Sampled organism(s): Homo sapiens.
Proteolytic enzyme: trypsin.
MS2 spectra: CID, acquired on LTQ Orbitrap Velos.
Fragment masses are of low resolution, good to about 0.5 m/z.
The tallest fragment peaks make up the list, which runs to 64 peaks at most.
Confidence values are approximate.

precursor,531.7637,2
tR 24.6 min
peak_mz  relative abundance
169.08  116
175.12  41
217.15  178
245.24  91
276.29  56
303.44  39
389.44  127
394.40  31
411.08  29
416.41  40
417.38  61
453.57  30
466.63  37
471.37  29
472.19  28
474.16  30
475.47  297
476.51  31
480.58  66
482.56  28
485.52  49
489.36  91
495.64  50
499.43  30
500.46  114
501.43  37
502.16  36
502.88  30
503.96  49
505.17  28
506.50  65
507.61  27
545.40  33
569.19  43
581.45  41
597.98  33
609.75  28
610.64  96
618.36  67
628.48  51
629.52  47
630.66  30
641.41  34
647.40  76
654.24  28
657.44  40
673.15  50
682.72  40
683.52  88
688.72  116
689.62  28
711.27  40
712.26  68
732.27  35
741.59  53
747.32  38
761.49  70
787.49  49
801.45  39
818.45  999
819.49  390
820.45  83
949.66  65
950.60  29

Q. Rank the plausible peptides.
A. LMGNEELTR
ID confidence: 0.99

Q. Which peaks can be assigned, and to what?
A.
175.12 y(1)
217.15 a(2)
245.24 b(2)
276.29 y(2)
389.44 y(3)
416.41 b(4)
475.47 y(8)^2+
500.46 y(4)-H2O
545.40 b(5)
647.40 y(5)
657.44 b(6)-NH3
761.49 y(6)
787.49 b(7)
801.45 y(7)-NH3
818.45 y(7)
819.49 y(7) isotope

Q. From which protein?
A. THO complex subunit 1 (THOC1, Q96FV9), residues 432 to 440.

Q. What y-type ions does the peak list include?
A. y1, y2, y3, y5, y6, y7 and y8.